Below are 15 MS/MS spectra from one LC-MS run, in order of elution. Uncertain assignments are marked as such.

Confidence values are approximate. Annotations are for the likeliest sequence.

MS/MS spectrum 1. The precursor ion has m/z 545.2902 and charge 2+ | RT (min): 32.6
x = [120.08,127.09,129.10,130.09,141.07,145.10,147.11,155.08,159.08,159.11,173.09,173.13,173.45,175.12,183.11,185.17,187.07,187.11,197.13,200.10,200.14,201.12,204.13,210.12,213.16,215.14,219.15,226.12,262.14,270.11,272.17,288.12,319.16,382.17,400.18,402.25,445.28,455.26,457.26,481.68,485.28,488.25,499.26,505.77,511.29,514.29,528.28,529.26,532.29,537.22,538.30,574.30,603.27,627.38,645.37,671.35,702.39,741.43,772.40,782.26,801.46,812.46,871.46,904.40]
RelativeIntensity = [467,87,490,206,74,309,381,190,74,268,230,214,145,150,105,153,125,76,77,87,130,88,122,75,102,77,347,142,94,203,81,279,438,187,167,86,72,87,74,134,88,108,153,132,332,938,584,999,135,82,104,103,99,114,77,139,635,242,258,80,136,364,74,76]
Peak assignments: y1-18 at 129.10, y1-17 at 130.09, y1 at 147.11, a2 at 159.08, b2 at 187.07, y2-17 at 187.11, y2 at 204.13, b3-18 at 270.11, b3 at 288.12, y3 at 319.16, y5 at 532.29, y6 at 645.37, y7 at 702.39, y8 at 801.46
Rank 1: ADTVGLGRDGK selected as M+1
Confidence: very strong, 99%
Alternative assignments: none
PTMs: none; Chemical formula: C44H77N15O17; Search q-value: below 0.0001

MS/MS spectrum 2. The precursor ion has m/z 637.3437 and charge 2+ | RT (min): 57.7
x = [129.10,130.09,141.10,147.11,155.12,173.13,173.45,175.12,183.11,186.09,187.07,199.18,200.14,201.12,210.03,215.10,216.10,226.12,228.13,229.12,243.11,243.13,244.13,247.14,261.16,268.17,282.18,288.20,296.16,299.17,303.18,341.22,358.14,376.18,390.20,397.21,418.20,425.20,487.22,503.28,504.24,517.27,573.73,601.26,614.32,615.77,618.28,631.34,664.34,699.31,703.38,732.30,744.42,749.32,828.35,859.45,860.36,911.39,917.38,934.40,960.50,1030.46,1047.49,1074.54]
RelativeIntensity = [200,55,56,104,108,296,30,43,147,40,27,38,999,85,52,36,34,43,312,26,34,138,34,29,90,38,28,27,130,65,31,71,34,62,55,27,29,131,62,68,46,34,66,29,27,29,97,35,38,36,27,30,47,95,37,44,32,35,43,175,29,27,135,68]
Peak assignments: y1-18 at 129.10, y1-17 at 130.09, y1 at 147.11, y4 at 503.28, y5-17 at 614.32, y5 at 631.34, y6 at 744.42
Rank 1: DMAVIIQDQLK
Confidence: moderate, 80%
Alternative assignments: none

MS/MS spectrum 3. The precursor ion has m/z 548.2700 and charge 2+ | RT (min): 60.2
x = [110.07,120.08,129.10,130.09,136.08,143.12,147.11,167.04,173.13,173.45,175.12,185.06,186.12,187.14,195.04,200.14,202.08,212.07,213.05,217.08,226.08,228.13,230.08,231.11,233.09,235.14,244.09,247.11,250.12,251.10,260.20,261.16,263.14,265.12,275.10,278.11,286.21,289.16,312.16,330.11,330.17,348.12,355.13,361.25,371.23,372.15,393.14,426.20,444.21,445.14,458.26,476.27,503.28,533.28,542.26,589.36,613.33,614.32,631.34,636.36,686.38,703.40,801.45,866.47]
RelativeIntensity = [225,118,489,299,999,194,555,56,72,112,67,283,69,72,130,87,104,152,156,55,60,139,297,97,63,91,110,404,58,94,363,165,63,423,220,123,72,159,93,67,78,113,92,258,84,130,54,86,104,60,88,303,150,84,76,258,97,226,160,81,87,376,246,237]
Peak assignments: y1-18 at 129.10, y1-17 at 130.09, imm. Y at 136.08, y1 at 147.11, NI-28 internal at 200.14, a2 at 202.08, b2-18 at 212.07, b2-17 at 213.05, DT internal at 217.08, NI internal at 228.13, b2 at 230.08, NY-28 internal at 250.12, y2 at 260.20, NY internal at 278.11, IDT-18 internal at 312.16, IDT internal at 330.17, y3 at 361.25, b3 at 393.14, NIDT internal at 444.21, y4-18 at 458.26, y4 at 476.27, y5 at 589.36, y6-17 at 686.38, y6 at 703.40, y7 at 866.47
Rank 1: N[Deamidated]NYNIDTIK
Confidence: moderate, 75%
Alternative assignments: NN[Deamidated]YNIDTIK (very weak, 20%)

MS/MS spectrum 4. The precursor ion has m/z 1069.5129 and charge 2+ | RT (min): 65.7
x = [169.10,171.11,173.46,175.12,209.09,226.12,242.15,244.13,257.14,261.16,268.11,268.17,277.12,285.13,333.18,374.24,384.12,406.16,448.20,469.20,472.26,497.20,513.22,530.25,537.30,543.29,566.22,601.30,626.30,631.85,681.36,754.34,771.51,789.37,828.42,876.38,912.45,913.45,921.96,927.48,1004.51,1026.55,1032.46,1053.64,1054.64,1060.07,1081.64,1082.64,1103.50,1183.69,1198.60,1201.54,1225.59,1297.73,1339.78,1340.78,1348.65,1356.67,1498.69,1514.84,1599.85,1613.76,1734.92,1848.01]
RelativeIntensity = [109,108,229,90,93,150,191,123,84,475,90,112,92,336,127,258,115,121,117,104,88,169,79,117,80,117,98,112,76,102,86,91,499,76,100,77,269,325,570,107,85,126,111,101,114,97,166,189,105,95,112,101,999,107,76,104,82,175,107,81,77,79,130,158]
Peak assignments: y2-18 at 244.13, a2 at 257.14, b2 at 285.13, b4 at 513.22, y5 at 601.30, b5 at 626.30, b6 at 789.37, y12 at 1348.65
Rank 1: FHNNLYLATNYANTHTDK selected as M+1
Confidence: moderate, 80%
Alternative assignments: none

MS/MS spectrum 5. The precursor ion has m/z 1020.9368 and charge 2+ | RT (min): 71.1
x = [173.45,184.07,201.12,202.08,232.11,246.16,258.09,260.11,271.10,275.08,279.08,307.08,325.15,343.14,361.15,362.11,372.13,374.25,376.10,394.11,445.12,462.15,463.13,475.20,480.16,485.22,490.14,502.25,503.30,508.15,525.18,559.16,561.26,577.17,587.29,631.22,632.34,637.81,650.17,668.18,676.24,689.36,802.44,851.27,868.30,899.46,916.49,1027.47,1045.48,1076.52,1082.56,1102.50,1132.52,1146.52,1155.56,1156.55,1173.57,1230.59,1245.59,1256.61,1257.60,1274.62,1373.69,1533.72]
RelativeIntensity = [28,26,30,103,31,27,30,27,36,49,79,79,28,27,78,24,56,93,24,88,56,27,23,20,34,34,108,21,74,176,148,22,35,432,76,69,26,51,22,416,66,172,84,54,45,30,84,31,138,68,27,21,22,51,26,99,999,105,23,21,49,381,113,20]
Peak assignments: SN-18 internal at 184.07, VT internal at 201.12, SN internal at 202.08, C[Carbamidomethyl]V-28 internal at 232.11, PC[Carbamidomethyl] internal at 258.09, C[Carbamidomethyl]V internal at 260.11, NC[Carbamidomethyl] internal at 275.08, a2 at 279.08, b2 at 307.08, C[Carbamidomethyl]VT-18 internal at 343.14, C[Carbamidomethyl]VT internal at 361.15, SNC[Carbamidomethyl] internal at 362.11, PC[Carbamidomethyl]N internal at 372.13, y3 at 374.25, b3-18 at 376.10, b3 at 394.11, NC[Carbamidomethyl]VT internal at 475.20, a4 at 480.16, PC[Carbamidomethyl]NL internal at 485.22, b4-18 at 490.14, y4 at 503.30, b4 at 508.15, YSNC[Carbamidomethyl] internal at 525.18, y10^2+ at 587.29, y5 at 632.34, y11^2+ at 637.81, b5-18 at 650.17, b5 at 668.18, y6 at 689.36, y7 at 802.44, b7-17 at 851.27, b7 at 868.30, y8-17 at 899.46, y8 at 916.49, y9 at 1076.52, y10-18 at 1155.56, y10-17 at 1156.55, y10 at 1173.57, y11-18 at 1256.61, y11-17 at 1257.60, y11 at 1274.62, y12 at 1373.69, y13 at 1533.72
Rank 1: C[Pyro-carbamidomethyl]YSNC[Carbamidomethyl]VTPC[Carbamidomethyl]NLGEEARK
Confidence: moderate, 75%
Alternative assignments: none

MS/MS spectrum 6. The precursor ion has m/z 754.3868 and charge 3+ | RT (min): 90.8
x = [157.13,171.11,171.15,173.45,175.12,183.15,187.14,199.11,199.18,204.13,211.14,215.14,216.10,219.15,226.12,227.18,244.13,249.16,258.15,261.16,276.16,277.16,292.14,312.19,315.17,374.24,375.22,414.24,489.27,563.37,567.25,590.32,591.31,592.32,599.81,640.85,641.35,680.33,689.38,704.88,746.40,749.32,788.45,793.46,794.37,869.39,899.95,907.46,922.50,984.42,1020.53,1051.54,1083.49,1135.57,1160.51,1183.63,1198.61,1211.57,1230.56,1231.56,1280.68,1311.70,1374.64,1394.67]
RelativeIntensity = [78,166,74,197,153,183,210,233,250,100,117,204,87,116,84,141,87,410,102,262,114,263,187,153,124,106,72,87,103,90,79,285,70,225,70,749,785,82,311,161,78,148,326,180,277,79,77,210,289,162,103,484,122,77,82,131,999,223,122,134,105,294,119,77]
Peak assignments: a2 at 187.14, b2 at 215.14, y2-18 at 258.15, y2 at 276.16, y3 at 375.22, y4 at 489.27, y5 at 590.32, y6 at 689.38, y7 at 788.45, y16^2+ at 899.95, b11 at 1211.57, b12 at 1374.64, y13 at 1394.67
Rank 1: LTFTPH[Carbamidomethyl]IDGGDYVVVTNVEK
Confidence: very weak, 35%
Alternative assignments: ITFTPH[Carbamidomethyl]IDGGDYVVVTNVEK (very weak, 35%)

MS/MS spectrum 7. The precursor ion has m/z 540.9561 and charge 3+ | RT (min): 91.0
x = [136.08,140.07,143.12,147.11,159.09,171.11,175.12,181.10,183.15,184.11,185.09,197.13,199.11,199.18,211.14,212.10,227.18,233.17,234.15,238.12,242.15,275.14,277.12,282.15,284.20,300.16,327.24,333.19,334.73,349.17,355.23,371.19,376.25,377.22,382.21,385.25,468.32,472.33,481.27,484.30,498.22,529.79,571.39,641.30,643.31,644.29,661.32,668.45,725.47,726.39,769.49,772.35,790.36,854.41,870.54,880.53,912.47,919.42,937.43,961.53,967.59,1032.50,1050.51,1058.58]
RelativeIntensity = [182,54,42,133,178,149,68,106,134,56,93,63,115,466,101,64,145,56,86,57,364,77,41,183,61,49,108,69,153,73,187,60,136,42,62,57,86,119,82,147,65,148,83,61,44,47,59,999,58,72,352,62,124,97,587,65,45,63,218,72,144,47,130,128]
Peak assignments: imm. Y at 136.08, y1 at 147.11, imm. W at 159.09, b2-18 at 212.10, y2 at 333.19, b4-18 at 382.21, y7^2+ at 481.27, y8^2+ at 529.79, b6-17 at 643.31, y7 at 961.53, y8 at 1058.58
Rank 1: QTAVYPN[Deamidated]RFPLWK
Confidence: weak, 40%
Alternative assignments: none

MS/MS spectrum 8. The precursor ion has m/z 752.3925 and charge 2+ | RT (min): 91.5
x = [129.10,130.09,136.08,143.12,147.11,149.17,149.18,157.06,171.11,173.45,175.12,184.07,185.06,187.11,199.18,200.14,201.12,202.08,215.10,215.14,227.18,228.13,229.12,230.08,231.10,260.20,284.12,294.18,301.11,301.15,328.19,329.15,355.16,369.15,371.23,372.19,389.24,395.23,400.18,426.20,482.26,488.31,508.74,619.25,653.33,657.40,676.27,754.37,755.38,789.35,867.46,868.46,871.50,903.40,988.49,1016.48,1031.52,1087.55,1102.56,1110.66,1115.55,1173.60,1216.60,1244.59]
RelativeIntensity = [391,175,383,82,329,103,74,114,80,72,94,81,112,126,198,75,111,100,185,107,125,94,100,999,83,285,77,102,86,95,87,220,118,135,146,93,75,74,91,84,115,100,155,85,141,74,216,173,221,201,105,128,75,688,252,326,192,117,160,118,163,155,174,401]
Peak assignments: y1-18 at 129.10, y1-17 at 130.09, imm. Y at 136.08, y1 at 147.11, y2 at 260.20, b3 at 369.15, y3-18 at 371.23, y3 at 389.24, y4 at 488.31, b9^2+ at 508.74, b5 at 619.25, b6 at 676.27, b7 at 789.35, b8 at 903.40, a9 at 988.49, b9 at 1016.48, a10 at 1087.55, b10 at 1115.55, a11 at 1216.60, b11 at 1244.59
Rank 1: RN[Ammonia-loss]DSYGLNIVELK
Confidence: moderate, 70%
Alternative assignments: none

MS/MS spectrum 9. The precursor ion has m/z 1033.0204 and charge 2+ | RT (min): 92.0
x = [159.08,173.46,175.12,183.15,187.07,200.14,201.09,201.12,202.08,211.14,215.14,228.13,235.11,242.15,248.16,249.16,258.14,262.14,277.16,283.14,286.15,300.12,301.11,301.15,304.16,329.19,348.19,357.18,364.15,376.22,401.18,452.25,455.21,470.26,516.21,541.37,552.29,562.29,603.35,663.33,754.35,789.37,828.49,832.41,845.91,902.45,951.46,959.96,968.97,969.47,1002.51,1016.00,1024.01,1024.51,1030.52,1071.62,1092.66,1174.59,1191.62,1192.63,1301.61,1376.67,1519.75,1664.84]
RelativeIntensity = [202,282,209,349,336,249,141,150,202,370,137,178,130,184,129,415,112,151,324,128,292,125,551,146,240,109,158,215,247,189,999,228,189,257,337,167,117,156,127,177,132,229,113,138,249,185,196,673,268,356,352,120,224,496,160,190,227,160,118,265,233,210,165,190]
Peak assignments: VSA internal at 258.14, y2 at 262.14, b2 at 286.15, IEN internal at 357.18, b3 at 401.18, b4 at 516.21, b13^2+ at 789.37, b14^2+ at 845.91, b15^2+ at 902.45, b16-17^2+ at 951.46, b16^2+ at 959.96, prec-18^2+ at 1024.01, prec-17^2+ at 1024.51, y14 at 1664.84
Rank 1: REN[Deamidated]DRIENEYVSALLDK
Confidence: weak, 40%
Alternative assignments: none

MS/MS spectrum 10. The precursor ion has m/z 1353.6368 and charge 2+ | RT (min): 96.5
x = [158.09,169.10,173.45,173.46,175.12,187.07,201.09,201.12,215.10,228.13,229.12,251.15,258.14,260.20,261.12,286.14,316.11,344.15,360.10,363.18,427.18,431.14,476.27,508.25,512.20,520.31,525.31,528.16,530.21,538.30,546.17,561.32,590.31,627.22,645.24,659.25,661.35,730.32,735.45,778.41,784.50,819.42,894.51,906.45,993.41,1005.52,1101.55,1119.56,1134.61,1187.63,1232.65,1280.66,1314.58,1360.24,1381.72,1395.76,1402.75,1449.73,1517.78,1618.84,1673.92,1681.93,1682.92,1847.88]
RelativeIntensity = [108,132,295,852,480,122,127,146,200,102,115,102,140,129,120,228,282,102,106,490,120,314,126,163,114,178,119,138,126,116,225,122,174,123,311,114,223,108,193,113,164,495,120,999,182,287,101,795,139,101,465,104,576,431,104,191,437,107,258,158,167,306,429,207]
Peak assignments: y1-17 at 158.09, y1 at 175.12, DA internal at 187.07, AE internal at 201.09, DI-28 internal at 201.12, b2 at 215.10, IN internal at 228.13, DI internal at 229.12, a3 at 258.14, b3 at 286.14, DAE internal at 316.11, DDI internal at 344.15, EDD internal at 360.10, y3 at 363.18, DAED internal at 431.14, y4 at 476.27, b5-18 at 512.20, b5 at 530.21, y5 at 590.31, b6-18 at 627.22, b6 at 645.24, y6 at 661.35, y8 at 819.42, y9 at 906.45, y10 at 1005.52, y11-18 at 1101.55, y11 at 1119.56, y12 at 1232.65, y14 at 1402.75, y15 at 1517.78, y16 at 1618.84, y18 at 1847.88
Rank 1: VDAEDDITNDTN[Deamidated]GIINVSGTANIGMR
Confidence: strong, 90%
Alternative assignments: none
PTMs: deamidation on N12; Chemical formula: C109H180N32O46S

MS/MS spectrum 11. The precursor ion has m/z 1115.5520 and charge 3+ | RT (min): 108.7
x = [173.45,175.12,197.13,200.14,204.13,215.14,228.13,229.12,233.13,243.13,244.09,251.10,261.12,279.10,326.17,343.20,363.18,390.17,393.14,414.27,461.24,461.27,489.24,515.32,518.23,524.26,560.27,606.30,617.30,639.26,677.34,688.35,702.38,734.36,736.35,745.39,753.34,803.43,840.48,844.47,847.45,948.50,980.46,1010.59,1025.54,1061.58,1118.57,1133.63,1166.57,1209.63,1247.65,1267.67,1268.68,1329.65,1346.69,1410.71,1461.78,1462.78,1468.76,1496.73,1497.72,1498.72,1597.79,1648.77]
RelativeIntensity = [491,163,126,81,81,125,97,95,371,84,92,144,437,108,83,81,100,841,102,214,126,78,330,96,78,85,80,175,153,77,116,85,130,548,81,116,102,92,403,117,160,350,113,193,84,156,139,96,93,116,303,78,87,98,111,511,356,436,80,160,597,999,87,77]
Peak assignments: y1 at 175.12, b2-18 at 197.13, b2 at 215.14, GAN[Deamidated] internal at 244.09, TIGA internal at 343.20, y3 at 363.18, y6 at 606.30, y7 at 677.34, y8 at 734.36, y9 at 847.45, y10 at 948.50, y11 at 1061.58, y13 at 1247.65, y14 at 1410.71
Rank 1: ITIGAN[Deamidated]GSGIYVVNAGSTGSNYGEITIGAGSVGMR
Confidence: weak, 60%
Alternative assignments: ITIGANGSGIYVVNAGSTGSN[Deamidated]YGEITIGAGSVGMR (very weak, 15%); ITIGANGSGIYVVN[Deamidated]AGSTGSNYGEITIGAGSVGMR (very weak, 10%)

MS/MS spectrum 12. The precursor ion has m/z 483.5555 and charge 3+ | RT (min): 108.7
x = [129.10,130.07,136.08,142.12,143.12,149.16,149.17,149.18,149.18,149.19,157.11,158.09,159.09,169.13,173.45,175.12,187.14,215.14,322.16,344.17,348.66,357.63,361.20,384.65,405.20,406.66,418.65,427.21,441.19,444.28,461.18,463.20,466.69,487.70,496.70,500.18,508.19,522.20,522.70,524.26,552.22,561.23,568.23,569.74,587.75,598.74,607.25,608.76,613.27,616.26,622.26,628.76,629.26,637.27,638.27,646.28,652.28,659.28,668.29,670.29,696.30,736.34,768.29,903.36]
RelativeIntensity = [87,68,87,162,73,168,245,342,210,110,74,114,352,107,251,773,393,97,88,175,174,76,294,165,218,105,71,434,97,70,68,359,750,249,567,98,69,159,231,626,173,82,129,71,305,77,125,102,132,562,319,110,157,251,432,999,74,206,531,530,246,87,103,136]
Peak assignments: imm. Y at 136.08, y1-18 at 157.11, y1-17 at 158.09, imm. W at 159.09, y1 at 175.12, a2 at 187.14, b2 at 215.14, y2-17 at 344.17, y2 at 361.20, y6^2+ at 461.18, y7-18^2+ at 487.70, y7^2+ at 496.70, y3 at 524.26, y8-18^2+ at 552.22, y8^2+ at 561.23, y9-18^2+ at 608.76, y10-18^2+ at 659.28, y10^2+ at 668.29
Rank 1: ITLEAFPDYWR and a calcium ion in place of two protons (+37.947 Da), position not fixed by the fragments
Confidence: strong, 90%
Alternative assignments: none

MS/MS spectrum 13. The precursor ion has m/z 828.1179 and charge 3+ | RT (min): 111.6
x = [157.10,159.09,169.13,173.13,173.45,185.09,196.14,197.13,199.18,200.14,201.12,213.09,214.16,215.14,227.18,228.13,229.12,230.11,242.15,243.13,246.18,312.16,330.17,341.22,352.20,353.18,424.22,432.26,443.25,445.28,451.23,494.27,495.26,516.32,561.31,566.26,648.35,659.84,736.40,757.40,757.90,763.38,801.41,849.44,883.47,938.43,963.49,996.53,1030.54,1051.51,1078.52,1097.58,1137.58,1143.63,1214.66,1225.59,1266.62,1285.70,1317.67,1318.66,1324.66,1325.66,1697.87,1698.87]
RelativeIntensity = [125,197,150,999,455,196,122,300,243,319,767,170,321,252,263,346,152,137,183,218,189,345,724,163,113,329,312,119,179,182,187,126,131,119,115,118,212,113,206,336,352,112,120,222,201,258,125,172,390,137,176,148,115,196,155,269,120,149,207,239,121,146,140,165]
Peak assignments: imm. W at 159.09, a2 at 173.13, b2 at 201.12, y2 at 246.18, b3-18 at 312.16, b3 at 330.17, LLN internal at 341.22, y3 at 432.26, b4 at 443.25, y4 at 561.31, y13^2+ at 757.40, y13^2+ iso1 at 757.90, y15^2+ at 849.44, y8 at 996.53, y9 at 1097.58, y11 at 1317.67, y11 iso1 at 1318.66, y15 at 1697.87, y15 iso1 at 1698.87
Rank 1: TVELLNIPSPVGYTHNAIEWVK selected as M+2
Confidence: weak, 45%
Alternative assignments: TVELINIPSPVGYTHNAIEWVK selected as M+2 (weak, 45%); TVELLN[Deamidated]IPSPVGYTHNAIEWVK selected as M+1 (very weak, 10%)

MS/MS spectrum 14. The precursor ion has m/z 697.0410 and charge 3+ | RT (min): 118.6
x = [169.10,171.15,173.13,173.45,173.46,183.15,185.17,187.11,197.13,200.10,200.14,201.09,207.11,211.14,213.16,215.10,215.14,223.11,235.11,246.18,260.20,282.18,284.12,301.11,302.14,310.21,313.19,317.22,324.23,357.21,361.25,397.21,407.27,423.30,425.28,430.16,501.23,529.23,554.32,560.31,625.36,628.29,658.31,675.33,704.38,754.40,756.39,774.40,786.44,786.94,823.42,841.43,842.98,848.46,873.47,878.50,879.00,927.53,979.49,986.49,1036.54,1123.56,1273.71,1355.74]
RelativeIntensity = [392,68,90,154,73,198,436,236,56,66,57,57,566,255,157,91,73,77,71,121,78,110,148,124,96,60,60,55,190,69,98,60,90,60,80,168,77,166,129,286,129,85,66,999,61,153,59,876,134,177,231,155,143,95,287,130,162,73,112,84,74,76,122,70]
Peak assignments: a2 at 185.17, b2 at 213.16, y2 at 246.18, TEA-18 internal at 284.12, N[Deamidated]GQ internal at 301.11, TEA internal at 302.14, b3 at 310.21, LPL internal at 324.23, y3-18 at 357.21, b4 at 423.30, PLLT internal at 425.28, N[Deamidated]GQE internal at 430.16, PLLTE internal at 554.32, y5 at 560.31, PLLTEA internal at 625.36, y6-17 at 658.31, y6 at 675.33, y7-18 at 756.39, y7 at 774.40, y8 at 873.47, y9 at 1036.54, y10 at 1123.56
Rank 1: VLPLLTEAESYVVN[Deamidated]GQEVK
Confidence: very strong, 99%
Alternative assignments: none
PTMs: deamidation on N14; Chemical formula: C94H153N21O32; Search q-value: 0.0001

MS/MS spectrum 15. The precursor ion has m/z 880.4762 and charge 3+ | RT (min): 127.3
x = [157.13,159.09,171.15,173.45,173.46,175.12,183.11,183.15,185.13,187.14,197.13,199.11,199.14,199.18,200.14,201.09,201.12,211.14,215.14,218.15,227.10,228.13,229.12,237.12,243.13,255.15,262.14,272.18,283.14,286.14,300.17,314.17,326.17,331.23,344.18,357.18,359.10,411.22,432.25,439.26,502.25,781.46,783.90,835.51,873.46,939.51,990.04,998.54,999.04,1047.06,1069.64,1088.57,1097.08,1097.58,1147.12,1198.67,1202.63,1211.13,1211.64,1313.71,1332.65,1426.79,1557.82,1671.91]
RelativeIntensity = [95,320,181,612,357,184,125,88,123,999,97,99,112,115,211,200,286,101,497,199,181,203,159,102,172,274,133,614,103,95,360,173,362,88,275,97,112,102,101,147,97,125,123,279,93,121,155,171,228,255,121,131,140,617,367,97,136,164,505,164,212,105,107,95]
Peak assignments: imm. W at 159.09, y2-18 at 200.14, y2-17 at 201.12, y2 at 218.15, a2 at 272.18, GID internal at 286.14, b2 at 300.17, PEV internal at 326.17, y3 at 331.23, LTE internal at 344.18, PEVL internal at 439.26, y18-17^2+ at 990.04, y18^2+ at 998.54, y18^2+ iso1 at 999.04, y10 at 1069.64, y11 at 1198.67, b21-17^2+ at 1202.63, b21^2+ at 1211.13, b21^2+ iso1 at 1211.64, y12 at 1313.71, y13 at 1426.79, y14 at 1557.82
Rank 1: WLLTEPEVLMLDEPTRGIDVLAK selected as M+1
Confidence: strong, 90%
Alternative assignments: none
PTMs: none; Chemical formula: C120H196N28O36S; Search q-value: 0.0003

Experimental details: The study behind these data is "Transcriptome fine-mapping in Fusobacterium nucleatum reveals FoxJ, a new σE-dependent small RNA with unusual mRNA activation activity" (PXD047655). Biological source: Fusobacterium nucleatum subsp. nucleatum ATCC 23726. Sample conditions: strain: ATCC 23726; material: cells; genome: NZ_CP028109.1. The protease used was trypsin. Recorded with HCD fragmentation (instrument: Orbitrap Fusion).